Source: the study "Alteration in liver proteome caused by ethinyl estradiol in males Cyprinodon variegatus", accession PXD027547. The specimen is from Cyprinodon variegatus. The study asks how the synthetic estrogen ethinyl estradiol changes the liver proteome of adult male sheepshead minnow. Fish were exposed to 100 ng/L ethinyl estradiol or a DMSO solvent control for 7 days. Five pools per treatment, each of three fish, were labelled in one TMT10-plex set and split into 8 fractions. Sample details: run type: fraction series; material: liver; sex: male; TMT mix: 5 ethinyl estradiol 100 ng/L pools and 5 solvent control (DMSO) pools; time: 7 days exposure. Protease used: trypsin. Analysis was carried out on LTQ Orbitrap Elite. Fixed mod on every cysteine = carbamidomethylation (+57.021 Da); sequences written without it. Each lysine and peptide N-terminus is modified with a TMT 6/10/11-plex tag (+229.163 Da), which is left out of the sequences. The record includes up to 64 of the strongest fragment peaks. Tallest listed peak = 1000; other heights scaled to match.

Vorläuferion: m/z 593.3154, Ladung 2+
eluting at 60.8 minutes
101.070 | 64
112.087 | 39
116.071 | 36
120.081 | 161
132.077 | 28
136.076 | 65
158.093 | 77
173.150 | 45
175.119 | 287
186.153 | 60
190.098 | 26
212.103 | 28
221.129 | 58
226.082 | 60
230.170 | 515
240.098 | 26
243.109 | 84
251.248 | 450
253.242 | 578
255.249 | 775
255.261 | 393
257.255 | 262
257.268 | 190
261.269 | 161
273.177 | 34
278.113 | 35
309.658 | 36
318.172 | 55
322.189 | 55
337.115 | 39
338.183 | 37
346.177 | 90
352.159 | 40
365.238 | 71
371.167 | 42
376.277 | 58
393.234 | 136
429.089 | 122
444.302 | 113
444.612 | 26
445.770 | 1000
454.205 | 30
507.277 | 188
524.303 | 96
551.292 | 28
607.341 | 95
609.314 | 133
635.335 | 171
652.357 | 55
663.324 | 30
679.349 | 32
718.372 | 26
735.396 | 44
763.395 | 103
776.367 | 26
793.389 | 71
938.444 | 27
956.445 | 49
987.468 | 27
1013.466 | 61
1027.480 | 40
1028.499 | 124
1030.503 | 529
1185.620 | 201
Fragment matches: y(1) +R (175.119), y(2) +F (322.189), y(4) +QT (551.292), y(5) +Q (679.349), y(6) +N (793.389), b(1) +Y (393.234), b(2) +N (507.277), b(3) +Q (635.335), b(4) +Q (763.395), y(1)-NH3 (158.093), y(6)-NH3 (776.367), a(1) (365.238), a(3) (607.341), a(4) (735.396), prec (1185.620), imm Q (101.070), imm R-NH3 (112.087), imm F (120.081), imm Y (136.076), intact tag (230.170)
Putative peptide: YNQQTFR
Match probability: 99%
Modified residues: only the fixed ones; Molecular formula: C50[13C]4H81N14[15N]O15; Theoretical neutral mass: 1184.6141 Da; Intensity explained: 28%; From protein: Rho GDP-dissociation inhibitor 1 (ARHGDIA, A0A3Q2D1W6); Position in protein: 128-134; Species: Cyprinodon variegatus